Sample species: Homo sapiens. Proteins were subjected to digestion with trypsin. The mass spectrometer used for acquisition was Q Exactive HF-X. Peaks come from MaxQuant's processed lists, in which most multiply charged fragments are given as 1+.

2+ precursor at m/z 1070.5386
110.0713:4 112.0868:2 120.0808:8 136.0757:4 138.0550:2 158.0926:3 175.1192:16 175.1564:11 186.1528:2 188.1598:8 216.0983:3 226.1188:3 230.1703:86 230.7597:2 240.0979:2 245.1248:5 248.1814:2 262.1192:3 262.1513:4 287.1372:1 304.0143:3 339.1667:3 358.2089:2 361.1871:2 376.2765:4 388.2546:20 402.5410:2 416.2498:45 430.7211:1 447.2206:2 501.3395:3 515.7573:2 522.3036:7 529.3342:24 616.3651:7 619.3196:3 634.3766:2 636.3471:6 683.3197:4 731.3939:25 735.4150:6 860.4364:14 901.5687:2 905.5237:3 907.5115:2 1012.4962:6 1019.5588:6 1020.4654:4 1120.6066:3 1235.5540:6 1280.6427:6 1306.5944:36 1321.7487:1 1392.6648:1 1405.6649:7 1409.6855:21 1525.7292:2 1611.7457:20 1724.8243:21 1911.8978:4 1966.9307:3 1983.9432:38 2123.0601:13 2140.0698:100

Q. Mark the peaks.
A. 175.1192 y1 +R; 262.1513 y2 +S; 522.3036 y4 +FL; 636.3471 y5 +N; 735.4150 y6 +V; 905.5237 y8 +AV; 1019.5588 y9 +N; 1120.6066 y10 +T; 1280.6427 y11 +C(+57.02); 1409.6855 y12 +E; 1611.7457 y14 +SD; 1724.8243 y15 +L; 416.2498 b1 +(+229.16)-W; 529.3342 b2 +L; 616.3651 b3 +S; 731.3939 b4 +D; 860.4364 b5 +E; 1020.4654 b6 +C(+57.02); 1235.5540 b8 +TN; 1306.5944 b9 +A; 1405.6649 b10 +V; 158.0926 y1-NH3; 245.1248 y2-NH3; 358.2089 y3-NH3; 619.3196 y5-NH3; 1392.6648 y12-NH3; 388.2546 a1; 501.3395 a2; 2140.0698 precursor; 216.0983 internal TN; 262.1192 internal NF; 287.1372 internal TNA; 361.1871 internal VNF; 112.0868 imm(R-NH3); 120.0808 imm(F); 230.1703 cleaved tag

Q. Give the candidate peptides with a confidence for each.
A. {"(+229.16)-WLSDEC(+57.02)TNAVVNFLSR": "firm, 99%"}

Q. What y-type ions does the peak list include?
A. y1, y2, y4, y5, y6, y8, y9, y10, y11, y12, y14 and y15.

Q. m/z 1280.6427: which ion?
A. The peak at m/z 1280.6427 is y11: the last 11 residues (CTNAVVNFLSR), charge 1+.